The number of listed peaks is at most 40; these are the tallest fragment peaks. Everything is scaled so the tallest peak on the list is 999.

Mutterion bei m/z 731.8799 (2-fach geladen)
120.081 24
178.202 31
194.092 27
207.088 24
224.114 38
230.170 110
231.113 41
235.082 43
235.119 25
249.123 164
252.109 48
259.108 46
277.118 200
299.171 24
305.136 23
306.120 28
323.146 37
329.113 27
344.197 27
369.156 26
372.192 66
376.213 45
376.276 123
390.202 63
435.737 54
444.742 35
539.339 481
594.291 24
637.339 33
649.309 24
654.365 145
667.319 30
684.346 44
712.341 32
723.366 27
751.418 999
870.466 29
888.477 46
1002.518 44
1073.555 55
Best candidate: EFIANHPDYK(+229.16) - 99%
Modified residues: a TMT 6/10/11-plex tag on K10 | Bonds covered: 8 of 9 | Protein match: Glutamate--cysteine ligase catalytic subunit (Gclc, P97494) | Measured neutral mass: 1461.745 Da | Order not fixed by the main ion series: E1-F2
Ions assigned: F immonium (120.081); internal NH-CO (224.114); intact tag (230.170); internal HP (235.119); a2 (249.123); internal NH (252.109); b2-H2O (259.108); b2 (277.118); internal IAN (299.171); internal ANH (323.146); b3-H2O (372.192); y1 (376.276); b3 (390.202); y5-H2O(2+) (435.737); y5(2+) (444.742); y2 (539.339); y3-NH3 (637.339); y3 (654.365); a6 (684.346); b6 (712.341); precursor-NH3(2+) (723.366); y4 (751.418); y5-H2O (870.466); y5 (888.477); y6 (1002.518); y7 (1073.555)

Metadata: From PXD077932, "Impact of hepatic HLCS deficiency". The sample was prepared from Mus musculus. Recorded for this sample: run type: fraction series; material: liver; genotype: Hlcs floxed; time: 24 h fasted; tmt mix: eGFP-injected control and iCre-injected Hlcs liver knockout; fraction: 12. The proteins had been digested by trypsin. Instrument = Orbitrap Fusion Lumos; fragmentation = HCD.